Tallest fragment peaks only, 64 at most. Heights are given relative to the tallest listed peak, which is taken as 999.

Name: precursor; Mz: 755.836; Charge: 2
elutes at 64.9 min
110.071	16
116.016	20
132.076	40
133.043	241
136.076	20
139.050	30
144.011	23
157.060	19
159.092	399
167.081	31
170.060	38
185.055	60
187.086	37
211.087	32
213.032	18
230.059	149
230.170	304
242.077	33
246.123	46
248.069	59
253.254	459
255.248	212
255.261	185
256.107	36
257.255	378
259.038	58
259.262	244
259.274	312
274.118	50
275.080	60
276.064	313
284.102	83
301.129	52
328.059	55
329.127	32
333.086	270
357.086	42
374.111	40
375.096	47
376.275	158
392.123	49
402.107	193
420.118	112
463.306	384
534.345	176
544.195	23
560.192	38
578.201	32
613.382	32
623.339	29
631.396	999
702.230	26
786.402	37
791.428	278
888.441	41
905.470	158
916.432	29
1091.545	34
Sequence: C[+57.0215]DGSWNC[+57.0215]PASK[+229.1629]
Confidence: 0.99
Not ruled out: none in contention
Monoisotopic mass: 1509.6543 Da
Matched intensity: 61%
From protein: Uncharacterized protein (MGAL_10B054671, A0A8B6E647)
Protein positions: 1385-1395
Species: Mytilus galloprovincialis
Matched peaks: a1 (133.04) | W immonium (159.09) | cleaved tag (230.17) | internal-SW-28 (246.12) | a2 (248.07) | internal-SW-18 (256.11) | internal-SW (274.12) | internal-NC[+57.0215] (275.08) | b2 (276.06) | internal-WN (301.13) | internal-C[+57.0215]PA (329.13) | b3 (333.09) | y1 (376.28) | a4 (392.12) | b4-18 (402.11) | b4 (420.12) | y2 (463.31) | y3 (534.35) | y4-18 (613.38) | y4 (631.40) | b6-18 (702.23) | y5 (791.43) | y6-17 (888.44) | y6 (905.47) | y7 (1091.55)

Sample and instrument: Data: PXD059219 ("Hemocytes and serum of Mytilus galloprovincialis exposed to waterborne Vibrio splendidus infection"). The sample derives from Mytilus galloprovincialis. Enzyme used for proteolysis: trypsin. Measurements were performed with LTQ Orbitrap Elite as the instrument.